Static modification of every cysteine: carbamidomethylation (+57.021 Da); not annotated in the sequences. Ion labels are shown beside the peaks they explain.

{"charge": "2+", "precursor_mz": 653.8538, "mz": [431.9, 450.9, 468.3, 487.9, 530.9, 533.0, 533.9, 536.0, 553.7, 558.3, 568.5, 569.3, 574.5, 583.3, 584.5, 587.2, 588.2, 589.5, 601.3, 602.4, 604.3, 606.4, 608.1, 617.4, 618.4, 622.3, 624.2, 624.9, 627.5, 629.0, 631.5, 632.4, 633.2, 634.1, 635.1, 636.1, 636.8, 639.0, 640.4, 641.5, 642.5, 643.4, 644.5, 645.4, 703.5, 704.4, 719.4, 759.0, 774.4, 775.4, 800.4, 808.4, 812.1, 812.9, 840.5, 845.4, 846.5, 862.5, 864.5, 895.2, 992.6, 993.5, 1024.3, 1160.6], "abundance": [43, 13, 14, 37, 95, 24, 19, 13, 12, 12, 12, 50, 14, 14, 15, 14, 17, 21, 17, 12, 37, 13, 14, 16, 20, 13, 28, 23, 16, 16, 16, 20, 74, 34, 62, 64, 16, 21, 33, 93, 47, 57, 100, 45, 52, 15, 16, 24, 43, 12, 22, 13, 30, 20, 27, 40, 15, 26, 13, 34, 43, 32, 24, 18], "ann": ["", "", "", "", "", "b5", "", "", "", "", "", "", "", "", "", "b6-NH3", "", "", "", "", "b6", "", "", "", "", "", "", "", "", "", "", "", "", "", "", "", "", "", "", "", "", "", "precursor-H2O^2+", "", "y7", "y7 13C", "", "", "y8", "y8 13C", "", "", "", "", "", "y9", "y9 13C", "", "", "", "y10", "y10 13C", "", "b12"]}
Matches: {"SNIFAAGDITAVK": "confident, 99%"}
Calculated monoisotopic mass: 1305.6929 Da | Explained intensity: 24% | Bonds covered: 5 of 12 | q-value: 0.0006 | From protein: FAD/NAD(P)-binding domain-containing protein (KP509_37G010700, A0A8T2Q637) | Organism: Ceratopteris richardii | Measured neutral mass: 1305.693 Da | Residues whose order the peaks leave open: S1-I3, G7-V12

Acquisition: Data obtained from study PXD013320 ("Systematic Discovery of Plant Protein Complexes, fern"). The sample was obtained from Ceratopteris richardii. Protease for the digest: trypsin. Note that the instrument was Orbitrap Fusion. Fragment m/z values are accurate only to about 0.5.